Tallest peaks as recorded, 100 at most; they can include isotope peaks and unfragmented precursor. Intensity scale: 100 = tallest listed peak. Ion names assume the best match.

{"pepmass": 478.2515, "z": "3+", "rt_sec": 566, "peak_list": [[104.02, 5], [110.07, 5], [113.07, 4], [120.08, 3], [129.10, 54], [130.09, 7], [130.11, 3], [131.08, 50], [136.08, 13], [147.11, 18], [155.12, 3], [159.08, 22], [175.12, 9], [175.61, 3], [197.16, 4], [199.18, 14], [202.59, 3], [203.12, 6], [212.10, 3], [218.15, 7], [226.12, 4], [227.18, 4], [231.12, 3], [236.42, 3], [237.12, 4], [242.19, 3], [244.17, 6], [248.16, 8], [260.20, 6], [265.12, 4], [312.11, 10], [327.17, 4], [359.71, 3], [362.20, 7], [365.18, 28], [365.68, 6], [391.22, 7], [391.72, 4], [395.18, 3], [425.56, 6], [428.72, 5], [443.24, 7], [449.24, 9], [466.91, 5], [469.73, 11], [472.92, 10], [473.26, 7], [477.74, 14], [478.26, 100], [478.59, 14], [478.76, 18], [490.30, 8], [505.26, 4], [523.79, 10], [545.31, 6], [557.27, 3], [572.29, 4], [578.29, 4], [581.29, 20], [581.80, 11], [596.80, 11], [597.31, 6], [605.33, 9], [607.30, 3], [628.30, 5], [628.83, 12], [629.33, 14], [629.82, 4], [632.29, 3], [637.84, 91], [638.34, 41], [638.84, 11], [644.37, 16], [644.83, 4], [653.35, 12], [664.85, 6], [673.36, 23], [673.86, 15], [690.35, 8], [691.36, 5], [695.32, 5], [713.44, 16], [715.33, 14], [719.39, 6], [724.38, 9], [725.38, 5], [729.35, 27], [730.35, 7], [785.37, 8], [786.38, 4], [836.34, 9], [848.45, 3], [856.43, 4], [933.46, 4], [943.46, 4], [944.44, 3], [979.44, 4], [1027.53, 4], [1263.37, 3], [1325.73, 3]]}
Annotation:
  129.10 y1-H2O
  130.09 y1-NH3
  130.11 y1-H2O+i
  131.08 a2
  147.11 y1
  159.08 b2
  244.17 a3
  248.16 y2
  359.71 y6^2
  362.20 y3
  425.56 y11^3
  449.24 y12^3
  490.30 y4
  523.79 y9^2
  572.29 y10-H2O^2
  581.29 y10^2
  581.80 y10^2+i
  605.33 y5
  628.83 y11-H2O^2
  629.33 y11-NH3^2
  637.84 y11^2
  638.34 y11^2+i
  638.84 y11^2+2i
  664.85 y12-NH3^2
  673.36 y12^2
  673.86 y12^2+i
  715.33 b7
  943.46 b9
Candidate: SALDRGDIDKNTK
P(correct): 0.99
Precursor mass error: +0.6 ppm | Share of listed intensity explained: 46% | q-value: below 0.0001

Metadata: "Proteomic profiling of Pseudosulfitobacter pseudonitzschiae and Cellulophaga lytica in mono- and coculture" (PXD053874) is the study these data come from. The study's record names Cellulophaga lytica and Pseudosulfitobacter pseudonitzschiae. Experimental condition: material: cells from agar colonies; medium: RMAR agar (1.2% agar). Protein digestion was performed with trypsin. Acquisition: HCD on Orbitrap Exploris 480.